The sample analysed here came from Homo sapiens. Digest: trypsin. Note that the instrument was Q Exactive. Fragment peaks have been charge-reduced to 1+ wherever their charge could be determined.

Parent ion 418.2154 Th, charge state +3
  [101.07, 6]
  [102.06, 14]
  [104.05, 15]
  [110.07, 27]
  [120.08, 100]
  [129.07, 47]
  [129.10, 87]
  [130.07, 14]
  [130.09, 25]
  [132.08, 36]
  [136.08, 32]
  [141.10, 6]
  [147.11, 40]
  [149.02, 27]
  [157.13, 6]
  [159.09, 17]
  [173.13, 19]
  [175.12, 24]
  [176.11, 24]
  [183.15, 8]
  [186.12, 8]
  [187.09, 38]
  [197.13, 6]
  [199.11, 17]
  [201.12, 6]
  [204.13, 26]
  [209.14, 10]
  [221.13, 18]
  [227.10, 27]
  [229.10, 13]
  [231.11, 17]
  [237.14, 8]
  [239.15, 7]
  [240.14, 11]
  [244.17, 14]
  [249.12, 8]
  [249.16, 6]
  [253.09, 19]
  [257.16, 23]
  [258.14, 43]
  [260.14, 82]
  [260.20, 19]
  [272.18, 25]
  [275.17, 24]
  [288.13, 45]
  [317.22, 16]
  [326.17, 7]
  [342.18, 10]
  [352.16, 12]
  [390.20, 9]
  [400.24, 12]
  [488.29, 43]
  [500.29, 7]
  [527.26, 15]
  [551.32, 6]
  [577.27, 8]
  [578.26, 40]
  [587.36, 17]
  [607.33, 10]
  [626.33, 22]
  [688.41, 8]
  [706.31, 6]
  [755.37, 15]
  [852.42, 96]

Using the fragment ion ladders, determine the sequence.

The precursor m/z of 418.2154 at charge 3+ translates to a neutral mass of 1251.624 Da.

Start at 19.018 (water plus a proton) and follow the y series from the C-terminus:
y1 147.11: +128.09 = K
y2 275.17: +128.06 = Q
y3 390.20: +115.03 = D
y4 527.26: +137.06 = H
y5 626.33: +99.07 = V
y6 755.37: +129.04 = E
y7 852.42: +97.05 = P
From: last y ion; to: whole peptide (MH+); difference: 400.21 = a stretch that the mass alone does not identify

Reading, N- to C-terminus: <400.21>PEVHDQK (unresolved stretches are given as masses).

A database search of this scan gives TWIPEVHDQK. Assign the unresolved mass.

400.21 = TWI (calculated 400.211)
Peptide mass: 1251.625 Da (calculated).

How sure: 0.99
Assigned peaks:
m/z 852.42: y7
m/z 129.10: y1-H2O
m/z 260.14: a2
m/z 288.13: b2
m/z 258.14: y2-NH3
m/z 578.26: int. PEVHD
m/z 147.11: y1
m/z 187.09: y3-NH3²⁺
m/z 110.07: immonium H
m/z 130.09: y1-NH3
m/z 275.17: y2
m/z 257.16: y2-H2O
m/z 626.33: y5
m/z 159.09: immonium W
m/z 527.26: y4
m/z 755.37: y6
m/z 102.06: immonium E
m/z 352.16: int. VHD
m/z 390.20: y3
m/z 326.17: int. PEV
m/z 101.07: immonium Q
m/z 706.31: int. PEVHDQ